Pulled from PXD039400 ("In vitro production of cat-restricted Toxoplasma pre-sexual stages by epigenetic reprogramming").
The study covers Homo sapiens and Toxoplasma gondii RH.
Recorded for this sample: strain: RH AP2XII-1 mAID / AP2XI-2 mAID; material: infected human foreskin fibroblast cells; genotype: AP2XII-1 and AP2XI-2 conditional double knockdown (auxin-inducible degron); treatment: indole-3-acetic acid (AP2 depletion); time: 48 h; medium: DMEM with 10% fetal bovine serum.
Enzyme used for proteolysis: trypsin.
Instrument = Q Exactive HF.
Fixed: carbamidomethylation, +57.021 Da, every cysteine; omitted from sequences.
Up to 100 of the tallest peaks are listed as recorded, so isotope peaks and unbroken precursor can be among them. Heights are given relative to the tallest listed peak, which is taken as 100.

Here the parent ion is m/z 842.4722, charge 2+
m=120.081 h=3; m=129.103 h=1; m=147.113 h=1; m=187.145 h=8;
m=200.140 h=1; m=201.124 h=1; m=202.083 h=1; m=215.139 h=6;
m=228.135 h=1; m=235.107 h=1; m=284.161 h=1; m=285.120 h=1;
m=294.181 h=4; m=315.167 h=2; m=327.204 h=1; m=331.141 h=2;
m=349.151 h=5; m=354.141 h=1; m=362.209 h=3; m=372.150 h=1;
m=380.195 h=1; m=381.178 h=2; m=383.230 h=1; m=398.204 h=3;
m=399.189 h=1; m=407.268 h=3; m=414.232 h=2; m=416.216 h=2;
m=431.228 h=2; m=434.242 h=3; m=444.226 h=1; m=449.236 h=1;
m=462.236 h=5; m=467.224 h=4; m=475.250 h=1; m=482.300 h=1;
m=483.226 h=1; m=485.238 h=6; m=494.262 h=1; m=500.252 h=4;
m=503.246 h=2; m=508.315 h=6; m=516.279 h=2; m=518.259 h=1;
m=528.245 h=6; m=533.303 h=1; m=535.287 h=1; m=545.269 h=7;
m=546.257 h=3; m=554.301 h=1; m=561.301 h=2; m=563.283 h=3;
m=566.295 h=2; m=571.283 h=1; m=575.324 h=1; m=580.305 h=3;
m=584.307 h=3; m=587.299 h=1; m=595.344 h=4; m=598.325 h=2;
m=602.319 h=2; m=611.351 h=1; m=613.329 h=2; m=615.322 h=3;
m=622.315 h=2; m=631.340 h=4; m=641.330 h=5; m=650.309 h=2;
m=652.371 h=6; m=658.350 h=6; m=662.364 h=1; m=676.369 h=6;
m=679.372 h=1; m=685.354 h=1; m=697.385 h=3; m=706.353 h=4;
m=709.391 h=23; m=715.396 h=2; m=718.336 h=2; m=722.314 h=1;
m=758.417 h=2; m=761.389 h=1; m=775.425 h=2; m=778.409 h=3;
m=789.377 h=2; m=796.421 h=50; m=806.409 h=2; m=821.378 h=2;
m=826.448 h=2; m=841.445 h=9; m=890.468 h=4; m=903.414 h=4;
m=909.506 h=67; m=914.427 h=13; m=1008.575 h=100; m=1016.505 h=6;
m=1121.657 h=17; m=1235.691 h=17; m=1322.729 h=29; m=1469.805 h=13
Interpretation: TLFSNIVLSGGSTLFK (99%)
Modifications: none
Molecular formula: C78H126N18O23
Calculated monoisotopic mass: 1682.9243 Da
Error: +3.3 ppm
Matched intensity: 74%
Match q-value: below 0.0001
Species: Homo sapiens
Order taken from the database: T1-L2
Ion assignments: 120.08 = imm(F), 129.10 = y1-H2O, 147.11 = y1, 187.15 = a2, 200.14 = internal-NI-CO, 201.12 = internal-LS, 202.08 = internal-SN, 215.14 = b2, 228.14 = internal-NI, 235.11 = internal-FS, 294.18 = y2, 315.17 = internal-SNI, 327.20 = internal-NIV, 331.14 = internal-FSN-H2O, 349.15 = internal-FSN, 362.21 = b3, 407.27 = y3, 414.23 = internal-SNIV, 431.23 = b4-H2O, 449.24 = b4, 462.24 = internal-LFSN, 508.32 = y4, 535.29 = a5, 545.27 = b5-H2O, 546.26 = b5-NH3, 563.28 = b5, 595.34 = y5, 652.37 = y6, 658.35 = b6-H2O, 676.37 = b6, 709.39 = y7, 758.42 = b7-NH3, 775.43 = b7, 778.41 = y8-H2O, 796.42 = y8, 909.51 = y9, 1008.58 = y10, 1121.66 = y11, 1235.69 = y12, 1322.73 = y13, 1469.81 = y14